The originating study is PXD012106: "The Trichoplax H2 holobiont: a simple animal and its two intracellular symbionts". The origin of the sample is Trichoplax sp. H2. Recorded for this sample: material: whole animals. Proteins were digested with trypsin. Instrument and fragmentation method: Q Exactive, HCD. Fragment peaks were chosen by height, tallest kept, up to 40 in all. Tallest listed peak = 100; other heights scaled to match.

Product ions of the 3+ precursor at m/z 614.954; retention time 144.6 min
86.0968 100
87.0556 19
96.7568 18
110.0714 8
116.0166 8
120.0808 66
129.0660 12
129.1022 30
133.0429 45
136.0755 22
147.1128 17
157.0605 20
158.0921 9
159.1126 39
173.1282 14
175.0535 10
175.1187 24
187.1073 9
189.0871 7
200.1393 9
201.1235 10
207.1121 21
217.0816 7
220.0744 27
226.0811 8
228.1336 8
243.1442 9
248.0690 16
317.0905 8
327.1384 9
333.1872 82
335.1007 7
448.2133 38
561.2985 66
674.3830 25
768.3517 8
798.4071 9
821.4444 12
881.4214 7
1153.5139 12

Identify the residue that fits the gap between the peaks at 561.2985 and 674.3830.
With a residue mass of 113.0841, leucine or isoleucine (L/I) matches the gap of 113.0845.

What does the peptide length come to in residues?
The peptide is 16 residues long.

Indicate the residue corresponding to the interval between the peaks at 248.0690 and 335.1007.
Gap 87.0317: serine (S), residue mass 87.0320.

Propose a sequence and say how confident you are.
C[Carbamidomethyl]SSLNKGDC[Carbamidomethyl]FILDTGR
Confidence: 0.99

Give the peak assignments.
m/z 86.0968: immonium L/I
m/z 87.0556: immonium N
m/z 120.0808: immonium F
m/z 133.0429: a(1)
m/z 158.0921: y(1)-NH3
m/z 173.1282: internal SL-CO
m/z 175.1187: y(1)
m/z 189.0871: internal DT-CO
m/z 200.1393: internal LN-CO
m/z 201.1235: internal SL
m/z 217.0816: internal DT
m/z 220.0744: a(2)
m/z 228.1336: internal LN
m/z 243.1442: internal NK
m/z 248.0690: b(2)
m/z 317.0905: b(3)-H2O
m/z 333.1872: y(3)
m/z 335.1007: b(3)
m/z 448.2133: y(4)
m/z 561.2985: y(5)
m/z 674.3830: y(6)
m/z 821.4444: y(7)
m/z 1153.5139: y(10)

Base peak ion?
The signal at m/z 86.0968 corresponds to immonium L/I, namely the immonium ion of leucine or isoleucine.

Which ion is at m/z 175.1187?
m/z 175.1187 = y(1); the last residue (R), charge 1+.